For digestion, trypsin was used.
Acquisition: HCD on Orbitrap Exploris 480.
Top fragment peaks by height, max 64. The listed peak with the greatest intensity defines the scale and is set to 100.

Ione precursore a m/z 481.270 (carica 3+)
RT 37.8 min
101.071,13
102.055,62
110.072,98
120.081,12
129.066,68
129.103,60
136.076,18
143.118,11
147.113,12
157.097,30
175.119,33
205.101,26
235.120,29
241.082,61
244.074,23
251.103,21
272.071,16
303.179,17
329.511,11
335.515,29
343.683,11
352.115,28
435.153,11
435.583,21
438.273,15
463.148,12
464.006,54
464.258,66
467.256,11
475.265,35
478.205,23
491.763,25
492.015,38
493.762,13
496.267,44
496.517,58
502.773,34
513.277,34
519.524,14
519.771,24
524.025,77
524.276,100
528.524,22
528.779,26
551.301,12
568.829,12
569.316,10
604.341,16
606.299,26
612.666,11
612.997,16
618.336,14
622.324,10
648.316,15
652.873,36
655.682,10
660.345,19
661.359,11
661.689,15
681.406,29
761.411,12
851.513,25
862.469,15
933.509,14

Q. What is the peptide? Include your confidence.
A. HPADGIGISRPPPK
Reliability: 99%
Runners-up: none close

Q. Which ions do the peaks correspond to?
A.
| m/z | ion |
|---|---|
| 110.07 | immonium H |
| 129.10 | y1-18 |
| 652.87 | y13(2+) |
| 475.27 | precursor-18(3+) |
| 502.77 | b10(2+) |
| 681.41 | y6 |
| 235.12 | b2 |
| 851.51 | y8 |
| 478.21 | b5 |
| 435.58 | y13(3+) |
| 604.34 | y12(2+) |
| 438.27 | y4 |
| 648.32 | b7 |
| 493.76 | b10-18(2+) |
| 147.11 | y1 |
| 568.83 | y11(2+) |
| 551.30 | b11(2+) |